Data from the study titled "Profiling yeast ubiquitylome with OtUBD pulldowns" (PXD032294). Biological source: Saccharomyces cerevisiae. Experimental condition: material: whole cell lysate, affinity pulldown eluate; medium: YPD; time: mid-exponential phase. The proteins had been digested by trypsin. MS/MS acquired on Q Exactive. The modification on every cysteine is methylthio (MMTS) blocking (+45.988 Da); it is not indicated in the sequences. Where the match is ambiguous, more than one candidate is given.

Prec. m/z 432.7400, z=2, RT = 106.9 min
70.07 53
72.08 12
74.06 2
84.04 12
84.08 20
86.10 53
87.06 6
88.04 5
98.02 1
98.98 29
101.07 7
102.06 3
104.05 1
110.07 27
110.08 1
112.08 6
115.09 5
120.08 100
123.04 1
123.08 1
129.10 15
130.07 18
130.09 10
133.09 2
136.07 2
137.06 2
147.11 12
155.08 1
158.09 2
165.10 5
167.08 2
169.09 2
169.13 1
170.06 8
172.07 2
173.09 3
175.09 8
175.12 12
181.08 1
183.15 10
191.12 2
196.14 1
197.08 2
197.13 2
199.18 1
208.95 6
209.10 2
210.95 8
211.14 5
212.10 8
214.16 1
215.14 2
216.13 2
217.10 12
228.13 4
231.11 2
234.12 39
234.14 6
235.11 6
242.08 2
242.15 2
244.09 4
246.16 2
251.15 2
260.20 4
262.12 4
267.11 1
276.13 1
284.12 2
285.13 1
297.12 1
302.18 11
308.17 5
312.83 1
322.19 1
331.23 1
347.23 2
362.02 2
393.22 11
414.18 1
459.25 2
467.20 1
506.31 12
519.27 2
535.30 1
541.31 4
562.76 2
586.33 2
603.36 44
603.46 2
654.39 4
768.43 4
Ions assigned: y1+ +R 175.12, y2+ +A 246.16, y3+ +F 393.22, y4+ +I 506.31, y5+ +P 603.36, y5++ 302.18, b2+ +NF 262.12, y1-NH3+ 158.09, y5-NH3+ 586.33, a1+ 87.06, a2+ 234.12, int. PI-CO 183.15, int. PI 211.14, imm. P 70.07, imm. L/I 86.10, imm. F 120.08
Peptide matches:
#1 NFPIFAR (95%)
Chemical formula: C42H61N11O9; Error: +0.1 ppm; Intensity explained: 51%; From protein: Negative regulator of sporulation MDS3 (MDS3, P53094); Residues: 629-635; Taxon: Saccharomyces cerevisiae